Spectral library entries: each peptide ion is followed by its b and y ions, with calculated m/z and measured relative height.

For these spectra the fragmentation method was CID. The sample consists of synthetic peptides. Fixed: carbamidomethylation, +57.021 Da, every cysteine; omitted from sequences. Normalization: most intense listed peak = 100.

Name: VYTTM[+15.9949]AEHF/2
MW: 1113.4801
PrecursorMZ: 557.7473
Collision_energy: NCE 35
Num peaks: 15
263.139 25 b2
303.145 8 y2
364.187 8 b3
426.681 10 y7^2
432.188 2 y3
465.234 5 b4
475.208 5 b8^2
503.225 10 y4
508.213 10 y8^2
612.270 5 b5
650.260 8 y5
751.308 20 y6
812.349 5 b7
852.356 100 y7
1015.419 5 y8

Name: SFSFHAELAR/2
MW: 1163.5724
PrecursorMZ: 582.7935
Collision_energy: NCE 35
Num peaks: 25
175.119 5 y1
235.108 11 b2
246.156 5 y2
303.637 14 b5^2
322.140 15 b3
339.156 2 b6^2
348.693 40 y6^2
359.240 21 y3
403.677 2 b7^2
422.227 25 y7^2
460.219 2 b8^2
465.743 100 y8^2
469.208 6 b4
488.283 28 y4
495.738 4 b9^2
539.277 22 y9^2
559.320 90 y5
606.267 20 b5
677.304 16 b6
696.379 74 y6
806.347 12 b7
843.447 26 y7
919.431 9 b8
930.479 41 y8
990.468 10 b9

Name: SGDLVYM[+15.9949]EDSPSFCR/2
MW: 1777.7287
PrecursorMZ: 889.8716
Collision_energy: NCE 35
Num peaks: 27
260.088 3 b3
335.150 8 y2
373.172 7 b4
472.240 17 b5
482.218 6 y3
569.250 3 y4
572.724 1 y9^2
635.304 8 b6
654.255 7 y10^2
666.303 60 y5
703.789 5 y11^2
753.335 34 y6
760.331 7 y12^2
782.339 9 b7
817.845 1 y13^2
868.362 19 y7
911.382 6 b8
997.404 26 y8
1026.408 19 b9
1113.440 27 b10
1144.440 34 y9
1210.493 1 b11
1297.525 4 b12
1307.503 100 y10
1406.572 14 y11
1444.594 7 b13
1604.624 4 b14

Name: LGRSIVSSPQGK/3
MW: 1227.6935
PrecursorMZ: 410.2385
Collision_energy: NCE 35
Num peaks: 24
147.113 2 y1
204.134 1 y2
215.126 6 y4^2
258.642 5 y5^2
264.169 5 b5^2
302.158 16 y6^2
313.703 54 b6^2
327.214 2 b3
351.693 11 y7^2
357.219 7 b7^2
400.735 13 b8^2
414.246 2 b4
429.246 46 y4
449.261 1 b9^2
513.291 19 b10^2
516.278 22 y5
527.330 24 b5
529.801 1 y10^2
558.312 4 y11^2
603.310 100 y6
626.398 22 b6
702.378 6 y7
713.430 4 b7
800.462 2 b8

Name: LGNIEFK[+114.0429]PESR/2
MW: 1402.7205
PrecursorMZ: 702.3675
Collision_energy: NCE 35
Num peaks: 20
262.151 16 y2
285.156 13 b3
391.194 1 y3
398.240 7 b4
439.230 1 y6^2
488.246 100 y4
503.751 2 y7^2
527.282 9 b5
560.293 5 y8^2
571.796 1 b9^2
617.315 13 y9^2
645.826 30 y10^2
674.351 14 b6
730.384 36 y5
877.453 58 y6
916.489 52 b7
1006.495 58 y7
1119.579 6 y8
1142.584 23 b9
1229.616 2 b10

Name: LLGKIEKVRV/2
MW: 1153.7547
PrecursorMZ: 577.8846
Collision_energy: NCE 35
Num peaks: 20
227.175 6 b2
274.187 9 y2
284.197 4 b3
315.700 1 y5^2
372.242 4 y6^2
373.256 13 y3
412.292 14 b4
436.290 14 y7^2
464.801 100 y8^2
501.351 33 y4
519.345 41 b9^2
521.343 51 y9^2
525.376 20 b5
630.393 54 y5
654.419 13 b6
743.477 79 y6
782.513 3 b7
871.572 4 y7
881.582 7 b8
928.594 37 y8

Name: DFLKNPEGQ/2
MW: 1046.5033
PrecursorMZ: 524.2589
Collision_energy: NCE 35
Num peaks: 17
204.098 7 y2
263.103 78 b2
358.192 2 b6^2
376.187 56 b3
393.211 7 y7^2
422.714 8 b7^2
430.193 25 y4
451.224 11 b8^2
466.745 11 y8^2
504.282 28 b4
544.236 42 y5
618.325 26 b5
672.331 87 y6
715.377 2 b6
785.415 100 y7
844.420 39 b7
901.441 24 b8

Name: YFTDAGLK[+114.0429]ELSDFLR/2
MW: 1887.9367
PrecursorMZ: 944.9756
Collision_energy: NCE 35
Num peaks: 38
288.203 5 y2
311.139 6 b2
412.187 3 b3
435.271 42 y3
440.232 2 y7^2
527.214 9 b4
550.298 32 y4
561.301 3 y8^2
570.272 7 b9^2
598.251 7 b5
617.843 4 y9^2
637.330 82 y5
646.354 6 y10^2
655.272 7 b6
670.330 1 b11^2
681.872 24 y11^2
727.844 2 b12^2
739.386 15 y12^2
750.414 68 y6
768.356 17 b7
789.910 71 y13^2
801.378 5 b13^2
857.920 1 b14^2
863.444 15 y14^2
879.457 97 y7
1010.494 30 b8
1121.595 100 y8
1139.537 20 b9
1234.679 32 y9
1252.621 34 b10
1291.700 93 y10
1339.653 15 b11
1362.738 39 y11
1454.680 15 b12
1477.765 12 y12
1578.812 12 y13
1601.748 6 b13
1714.832 16 b14

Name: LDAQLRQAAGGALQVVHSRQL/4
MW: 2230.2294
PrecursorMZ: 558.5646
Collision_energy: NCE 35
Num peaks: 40
229.118 3 b2
260.160 1 y2
322.854 1 y8^3
349.203 5 b6^2
370.214 4 y6^2
384.228 2 y10^3
413.233 10 b7^2
416.262 2 y3
419.748 3 y7^2
422.242 6 y12^3
428.214 9 b4
445.921 11 y13^3
448.751 51 b8^2
469.600 5 y14^3
483.778 4 y8^2
484.270 88 b9^2
503.294 5 y4
512.780 18 b10^2
540.320 45 y9^2
541.298 27 b5
564.320 3 y16^3
575.838 7 y10^2
576.810 8 b12^2
602.015 24 y17^3
604.349 33 y11^2
605.999 7 b18^3
632.860 93 y12^2
633.352 100 b13^2
640.353 4 y5
668.378 76 y13^2
697.399 5 b6
700.719 6 b20^3
703.897 11 y14^2
706.722 2 y20^3
739.421 8 y6
746.915 11 b15^2
767.926 13 y15^2
825.458 3 b7
896.495 3 b8
967.532 2 b9

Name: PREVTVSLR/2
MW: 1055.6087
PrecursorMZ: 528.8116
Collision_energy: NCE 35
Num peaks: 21
175.119 79 y1
237.655 9 y4^2
241.640 6 b4^2
254.161 53 b2
288.203 18 y2
341.698 3 b6^2
375.235 12 y3
383.204 41 b3
385.214 12 b7^2
402.235 9 y7^2
441.756 9 b8^2
474.303 15 y4
480.285 6 y8^2
482.272 21 b4
575.351 24 y5
583.320 15 b5
674.420 100 y6
682.388 47 b6
769.420 53 b7
803.462 62 y7
882.504 79 b8

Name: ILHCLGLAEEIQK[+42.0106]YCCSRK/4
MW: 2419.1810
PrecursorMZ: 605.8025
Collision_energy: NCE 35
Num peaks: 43
347.689 3 b6^2
355.657 2 y5^2
364.234 1 b3
390.246 17 y3
391.183 2 y8^3
404.231 8 b7^2
428.878 6 y9^3
437.189 7 y6^2
439.749 8 b8^2
471.892 2 y10^3
504.271 9 b9^2
514.906 9 y11^3
516.613 3 b13^3
522.242 14 y7^2
524.265 3 b4
538.585 44 y12^3
550.277 2 y4
568.792 17 b10^2
570.968 4 b14^3
576.280 10 y13^3
586.271 37 y8^2
595.287 3 y14^3
625.334 4 b11^2
637.349 3 b5
642.813 42 y9^2
686.325 2 y16^3
689.363 3 b12^2
694.370 20 b6
707.334 36 y10^2
710.307 2 y5
732.012 5 y17^3
758.699 3 b18^3
769.706 6 y18^3
771.856 95 y11^2
774.416 3 b13^2
807.455 100 b7
855.948 1 b14^2
863.916 10 y13^2
878.492 12 b8
892.427 6 y14^2
1007.534 2 b9
1136.577 3 b10
1137.545 2 b18^2